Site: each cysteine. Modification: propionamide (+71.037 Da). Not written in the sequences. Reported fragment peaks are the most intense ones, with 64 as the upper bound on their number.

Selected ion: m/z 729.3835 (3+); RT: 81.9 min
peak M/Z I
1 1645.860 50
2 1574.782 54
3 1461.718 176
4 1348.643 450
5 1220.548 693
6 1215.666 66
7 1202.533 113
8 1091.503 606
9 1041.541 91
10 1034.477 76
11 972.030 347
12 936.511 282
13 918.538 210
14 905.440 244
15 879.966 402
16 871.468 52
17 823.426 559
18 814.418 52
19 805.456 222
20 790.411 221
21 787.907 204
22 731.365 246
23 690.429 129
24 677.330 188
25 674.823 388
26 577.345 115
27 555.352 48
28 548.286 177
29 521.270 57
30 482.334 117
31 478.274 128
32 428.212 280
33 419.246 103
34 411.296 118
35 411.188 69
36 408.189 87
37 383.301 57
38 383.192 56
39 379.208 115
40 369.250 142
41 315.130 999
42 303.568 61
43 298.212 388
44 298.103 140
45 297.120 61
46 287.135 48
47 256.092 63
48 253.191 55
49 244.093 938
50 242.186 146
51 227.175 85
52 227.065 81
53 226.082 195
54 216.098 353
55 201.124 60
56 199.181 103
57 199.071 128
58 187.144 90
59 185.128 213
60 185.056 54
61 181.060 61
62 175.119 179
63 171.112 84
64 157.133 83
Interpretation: NEALIALLKEGEDLEELMR (almost certain)
Calculated monoisotopic mass: 2185.1300 Da | Precursor error: -0.6 ppm | Cleavages seen: 16 of 18 | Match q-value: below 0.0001 | Organism: Bos taurus
Fragment ions:
b3: 315.13
b2: 244.09
y10: 1220.55
y9: 1091.50
y14^2+: 823.43
y11: 1348.64
y15^2+: 879.97
int. ALI: 298.21
y11^2+: 674.82
a2: 216.10
y17^2+: 972.03
y16^2+: 936.51
b4: 428.21
y12^2+: 731.37
y7: 905.44
y6: 790.41
int. AL: 185.13
y13^2+: 787.91
b2-H2O: 226.08
y5: 677.33
y1: 175.12
y4: 548.29
y12: 1461.72
int. LK: 242.19
int. ALIA: 369.25
b3-NH3: 298.10
int. LIAL: 411.30
y10-H2O: 1202.53
int. LI-CO: 199.18
y3: 419.25
int. LI: 227.18
int. AL-CO: 157.13
b2-NH3: 227.07
y8: 1034.48
b4-NH3: 411.19
b3-H2O: 297.12
y14-H2O^2+: 814.42
y14: 1645.86
a3: 287.14

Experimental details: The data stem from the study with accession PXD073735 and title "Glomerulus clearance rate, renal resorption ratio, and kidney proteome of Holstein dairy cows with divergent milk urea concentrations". The sample material stems from Bos taurus. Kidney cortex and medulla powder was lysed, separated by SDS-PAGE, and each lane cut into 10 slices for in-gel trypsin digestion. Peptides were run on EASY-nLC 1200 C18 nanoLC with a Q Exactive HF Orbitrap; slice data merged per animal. Conditions of this sample: strain: German Holstein; material: kidney cortex and medulla; medium: total mixed ration, 15% crude protein. Peptides were produced with trypsin as the protease. The mass spectrometer was Q Exactive HF.